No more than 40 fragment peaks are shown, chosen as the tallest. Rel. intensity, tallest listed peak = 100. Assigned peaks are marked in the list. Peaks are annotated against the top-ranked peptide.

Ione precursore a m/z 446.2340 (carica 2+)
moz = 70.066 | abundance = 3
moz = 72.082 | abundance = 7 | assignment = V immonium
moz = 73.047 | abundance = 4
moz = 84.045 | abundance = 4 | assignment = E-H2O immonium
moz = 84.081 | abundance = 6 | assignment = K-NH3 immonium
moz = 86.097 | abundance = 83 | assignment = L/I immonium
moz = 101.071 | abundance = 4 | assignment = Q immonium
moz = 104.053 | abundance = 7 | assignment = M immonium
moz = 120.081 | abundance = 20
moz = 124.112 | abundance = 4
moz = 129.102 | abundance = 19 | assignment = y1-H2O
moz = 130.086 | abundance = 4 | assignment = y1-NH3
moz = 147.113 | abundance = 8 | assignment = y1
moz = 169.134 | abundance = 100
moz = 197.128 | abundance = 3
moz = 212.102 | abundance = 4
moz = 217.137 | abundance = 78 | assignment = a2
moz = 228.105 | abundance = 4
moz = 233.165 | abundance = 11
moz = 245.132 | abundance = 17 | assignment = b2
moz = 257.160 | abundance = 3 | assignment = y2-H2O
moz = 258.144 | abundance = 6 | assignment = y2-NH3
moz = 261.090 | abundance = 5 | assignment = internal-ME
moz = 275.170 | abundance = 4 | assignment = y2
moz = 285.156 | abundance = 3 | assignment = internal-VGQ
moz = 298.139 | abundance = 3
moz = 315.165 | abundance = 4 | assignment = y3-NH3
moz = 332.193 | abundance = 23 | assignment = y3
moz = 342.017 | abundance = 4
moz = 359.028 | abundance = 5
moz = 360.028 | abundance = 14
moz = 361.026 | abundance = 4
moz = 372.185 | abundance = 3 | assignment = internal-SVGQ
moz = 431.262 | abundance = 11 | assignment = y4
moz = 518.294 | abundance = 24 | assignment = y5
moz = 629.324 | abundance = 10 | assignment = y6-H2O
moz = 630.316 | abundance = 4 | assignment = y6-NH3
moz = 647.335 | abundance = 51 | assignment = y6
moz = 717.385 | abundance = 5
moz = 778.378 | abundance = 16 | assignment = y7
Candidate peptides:
1. LMESVGQK: 99%
Formula: C37H66N10O13S; Calculated mass: 890.4532 Da; Precursor mass error: +0.3 ppm; Matched intensity: 68%; Backbone bonds with an ion: 7 of 7; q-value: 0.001; Precursor neutral mass: 890.453 Da

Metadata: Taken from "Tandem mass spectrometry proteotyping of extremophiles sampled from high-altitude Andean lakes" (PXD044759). Sample conditions: organism: unclassified Chromatiaceae bacterium; strain: isolate SS13; material: cells. The peptides result from digestion with trypsin. Note that the instrument was Q Exactive HF.